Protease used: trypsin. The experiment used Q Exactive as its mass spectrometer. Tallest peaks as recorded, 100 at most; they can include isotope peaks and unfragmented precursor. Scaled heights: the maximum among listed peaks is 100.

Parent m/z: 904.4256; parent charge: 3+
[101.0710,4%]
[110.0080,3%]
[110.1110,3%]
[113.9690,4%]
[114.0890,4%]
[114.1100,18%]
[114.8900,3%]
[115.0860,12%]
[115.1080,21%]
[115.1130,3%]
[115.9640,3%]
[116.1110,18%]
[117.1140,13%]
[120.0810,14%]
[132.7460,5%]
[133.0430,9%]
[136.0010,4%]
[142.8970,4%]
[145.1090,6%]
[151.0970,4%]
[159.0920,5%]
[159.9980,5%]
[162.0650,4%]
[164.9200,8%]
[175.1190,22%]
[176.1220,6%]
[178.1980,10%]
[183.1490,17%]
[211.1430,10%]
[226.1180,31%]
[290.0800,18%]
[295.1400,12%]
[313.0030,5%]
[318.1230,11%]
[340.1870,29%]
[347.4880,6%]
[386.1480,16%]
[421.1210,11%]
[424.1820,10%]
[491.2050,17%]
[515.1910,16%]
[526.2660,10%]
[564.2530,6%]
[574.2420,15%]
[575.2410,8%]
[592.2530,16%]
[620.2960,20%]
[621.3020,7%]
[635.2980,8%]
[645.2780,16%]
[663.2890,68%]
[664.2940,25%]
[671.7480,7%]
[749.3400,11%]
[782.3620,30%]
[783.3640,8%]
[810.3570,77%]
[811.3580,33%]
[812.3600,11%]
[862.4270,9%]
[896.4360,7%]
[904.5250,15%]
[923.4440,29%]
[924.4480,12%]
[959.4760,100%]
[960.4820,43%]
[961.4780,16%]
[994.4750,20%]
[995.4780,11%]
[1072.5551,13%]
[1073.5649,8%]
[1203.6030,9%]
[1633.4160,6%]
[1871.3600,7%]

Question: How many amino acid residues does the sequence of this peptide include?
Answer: The peptide has 21 residues.

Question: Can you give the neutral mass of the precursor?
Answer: 2710.255 Da, from (m/z − 1.00728) × 3.

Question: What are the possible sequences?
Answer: {"(itraq4)-C(cam)GETAFIAPQC(cam)EMIPIEWVC(cam)R": "99%"}

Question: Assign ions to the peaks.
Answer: 175.1190 y1; 620.2960 y4; 749.3400 y5; 862.4270 y6; 959.4760 y7; 1072.5551 y8; 1203.6030 y9; 491.2050 b3; 592.2530 b4; 663.2890 b5; 810.3570 b6; 923.4440 b7; 994.4750 b8; 318.1230 y2-NH3; 574.2420 b4-H2O; 645.2780 b5-H2O; 564.2530 a4; 635.2980 a5; 782.3620 a6; 183.1490 IP-CO internal; 211.1430 IP internal; 226.1180 PQ internal; 290.0800 C(cam)E internal; 340.1870 PIE internal; 386.1480 PQC(cam) internal; 421.1210 C(cam)EM internal; 515.1910 PQC(cam)E internal; 526.2660 PIEW internal; 101.0710 Imm-Q; 120.0810 Imm-F; 133.0430 Imm-C(cam); 159.0920 Imm-W; 145.1090 whole tag; 114.1100 tag reporter; 115.1080 tag reporter; 115.1130 tag reporter; 116.1110 tag reporter; 117.1140 tag reporter; 176.1220 y1 13C; 575.2410 b4-H2O 13C; 621.3020 y4 13C; 664.2940 b5 13C; 783.3640 a6 13C; 811.3580 b6 13C; 812.3600 b6 13C2; 924.4480 b7 13C; 960.4820 y7 13C; 961.4780 y7 13C2; 995.4780 b8 13C; 1073.5649 y8 13C